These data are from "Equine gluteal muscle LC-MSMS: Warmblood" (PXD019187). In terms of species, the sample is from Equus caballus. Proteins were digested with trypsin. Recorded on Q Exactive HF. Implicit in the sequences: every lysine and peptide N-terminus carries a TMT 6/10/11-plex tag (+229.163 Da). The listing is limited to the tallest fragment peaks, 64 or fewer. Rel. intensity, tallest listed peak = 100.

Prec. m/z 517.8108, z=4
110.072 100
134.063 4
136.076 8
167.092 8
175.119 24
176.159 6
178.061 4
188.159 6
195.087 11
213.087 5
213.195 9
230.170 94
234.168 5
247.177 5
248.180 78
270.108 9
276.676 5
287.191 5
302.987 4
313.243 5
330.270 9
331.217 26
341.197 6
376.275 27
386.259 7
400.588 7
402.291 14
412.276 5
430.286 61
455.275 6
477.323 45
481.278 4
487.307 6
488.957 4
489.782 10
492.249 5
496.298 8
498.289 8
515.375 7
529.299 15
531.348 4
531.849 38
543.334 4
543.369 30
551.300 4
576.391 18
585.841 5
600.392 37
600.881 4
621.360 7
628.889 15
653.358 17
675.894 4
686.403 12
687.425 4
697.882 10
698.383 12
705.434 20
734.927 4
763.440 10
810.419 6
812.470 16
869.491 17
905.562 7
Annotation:
  376.275 y1 +K
  477.323 y2 +T
  576.391 y3 +V
  705.434 y4 +E
  531.849 y5²⁺ +K
  400.588 y6³⁺ +H
  628.889 y7²⁺ +G
  686.403 y8²⁺ +D
  734.927 y9²⁺ +P
  763.440 y10²⁺ +G
  331.217 b1 +T
  430.286 b2 +V
  543.369 b3 +I
  600.392 b4 +G
  812.470 b6 +PD
  869.491 b7 +G
  455.275 b9³⁺ +HK
  498.289 b10³⁺ +E
  687.425 y4-H2O
  412.276 b2-H2O
  402.291 a2
  515.375 a3
  167.092 int GH-CO
  195.087 int GH
  213.087 int PD
  270.108 int GPD
  487.307 int KE
  110.072 immonium H
  230.170 intact tag
Peptide call: TVIGPDGHKEVTK
Estimated confidence: 99%
Precursor mass error: -7.5 ppm; Share of listed intensity explained: 68%; Backbone bonds with an ion: 12 of 12